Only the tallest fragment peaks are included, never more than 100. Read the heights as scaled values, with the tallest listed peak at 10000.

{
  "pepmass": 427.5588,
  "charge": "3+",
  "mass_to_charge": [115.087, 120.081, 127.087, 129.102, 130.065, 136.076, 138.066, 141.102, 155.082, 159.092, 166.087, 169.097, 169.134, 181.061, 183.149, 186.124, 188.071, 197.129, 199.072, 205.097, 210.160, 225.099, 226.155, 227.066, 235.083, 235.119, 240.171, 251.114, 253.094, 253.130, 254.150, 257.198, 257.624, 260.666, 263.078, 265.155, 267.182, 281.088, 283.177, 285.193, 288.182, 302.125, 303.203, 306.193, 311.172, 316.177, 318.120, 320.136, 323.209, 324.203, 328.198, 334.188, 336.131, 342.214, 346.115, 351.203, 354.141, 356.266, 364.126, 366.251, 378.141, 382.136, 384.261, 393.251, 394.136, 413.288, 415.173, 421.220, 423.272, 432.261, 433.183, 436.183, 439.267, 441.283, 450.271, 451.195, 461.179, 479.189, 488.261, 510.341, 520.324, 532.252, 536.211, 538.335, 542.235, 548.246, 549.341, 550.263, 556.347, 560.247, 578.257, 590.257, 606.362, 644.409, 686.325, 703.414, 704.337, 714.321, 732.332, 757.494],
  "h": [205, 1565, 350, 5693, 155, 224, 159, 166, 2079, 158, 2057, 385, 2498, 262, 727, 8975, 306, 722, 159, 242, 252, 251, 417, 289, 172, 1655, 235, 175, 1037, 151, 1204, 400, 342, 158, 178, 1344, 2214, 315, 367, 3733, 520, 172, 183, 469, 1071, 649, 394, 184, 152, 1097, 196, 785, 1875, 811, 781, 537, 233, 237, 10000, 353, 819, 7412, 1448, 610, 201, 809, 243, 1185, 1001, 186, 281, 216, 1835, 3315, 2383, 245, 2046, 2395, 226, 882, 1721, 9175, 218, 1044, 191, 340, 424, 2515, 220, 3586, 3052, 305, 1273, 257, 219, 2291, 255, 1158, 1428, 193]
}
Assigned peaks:
y1 +F	166.09
y2 +V	265.16
y3 +K	393.25
y3^2	197.13
y4 +G	450.27
y5 +V	549.34
y6 +G	606.36
y7 +P	703.41
b3 +EDH	382.14
b4 +P	479.19
b5 +V	578.26
b7 +PG	732.33
y4-H2O	432.26
b2-H2O	227.07
b3-H2O	364.13
b4-H2O	461.18
b5-H2O	560.25
b7-H2O	714.32
a3	354.14
a4	451.20
a5	550.26
a7	704.34
int. VPG	254.15
int. VGK	285.19
int. PGVG	311.17
int. HPV	334.19
int. GVGK	342.21
int. PVPG	351.20
int. VGKV	384.26
int. PGVGK	439.27
int. PGVGKV	538.34
imm. F	120.08
Peptide call: EDHPVPGVGKVF - very strong, 99%
Modified residues: none
Elemental formula: C59H89N15O17
Monoisotopic mass: 1279.6561 Da
Precursor mass error: -1.2 ppm
Share of listed intensity explained: 50%
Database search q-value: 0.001
Protein: Splicing factor U2AF 65 kDa subunit (uaf-1, P90978)
Location: 444-455
Order taken from the database: E1-H3

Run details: The sample is from Caenorhabditis elegans. Conditions of this sample: strain: syp-4::ha(ie29); gfp::cosa-1(meIs8); genotype: HA-tagged SYP-4, GFP-tagged COSA-1; material: meiotic nuclei from germline; time: young adult (48 hours after L1); medium: peptone-enriched nematode growth medium with E. coli OP50; treatment: bait: anti-HA antibody (SYP-4::HA); extract: anti-HA immunoprecipitation, in-gel digestion. Peptides were produced with chymotrypsin as the protease.